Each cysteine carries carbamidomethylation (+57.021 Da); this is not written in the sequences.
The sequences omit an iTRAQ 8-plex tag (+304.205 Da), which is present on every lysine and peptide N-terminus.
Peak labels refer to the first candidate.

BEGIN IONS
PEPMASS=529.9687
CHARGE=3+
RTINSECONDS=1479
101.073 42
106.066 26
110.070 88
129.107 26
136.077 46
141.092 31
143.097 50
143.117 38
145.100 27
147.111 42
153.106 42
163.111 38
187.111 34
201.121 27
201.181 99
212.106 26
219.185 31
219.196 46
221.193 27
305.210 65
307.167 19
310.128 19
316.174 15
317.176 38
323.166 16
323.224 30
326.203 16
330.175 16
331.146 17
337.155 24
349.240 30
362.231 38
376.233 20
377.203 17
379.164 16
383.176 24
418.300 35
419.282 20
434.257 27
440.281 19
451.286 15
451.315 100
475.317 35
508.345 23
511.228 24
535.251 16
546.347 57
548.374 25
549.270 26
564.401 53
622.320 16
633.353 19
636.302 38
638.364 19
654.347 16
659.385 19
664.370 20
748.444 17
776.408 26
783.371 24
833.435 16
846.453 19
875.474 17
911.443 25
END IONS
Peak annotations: 451.315 [y1 +K] | 564.401 [y2 +L] | 434.257 [b1 +E] | 549.270 [b2 +D] | 636.302 [b3 +S] | 783.371 [b4 +F] | 911.443 [b5 +Q] | 101.073 [imm(Q)] | 305.210 [cleaved tag]
Proposed peptides: {"EDSFQLLK": "strong"}
Molecular formula: C58[13C]14H118N16[15N]2O21 | Calculated mass: 1586.9129 Da | Share of listed intensity explained: 20% | Bonds covered: 7 of 7 | Stretches of unproven order: none

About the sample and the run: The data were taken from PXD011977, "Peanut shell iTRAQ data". The sample was taken from Arachis hypogaea. Recorded for this sample: run type: fraction series; material: shell; extract: high-pH reversed-phase peptide fraction; itraq channels: mixed treatment conditions. Enzyme used for proteolysis: trypsin. Instrument for these spectra: TripleTOF 5600.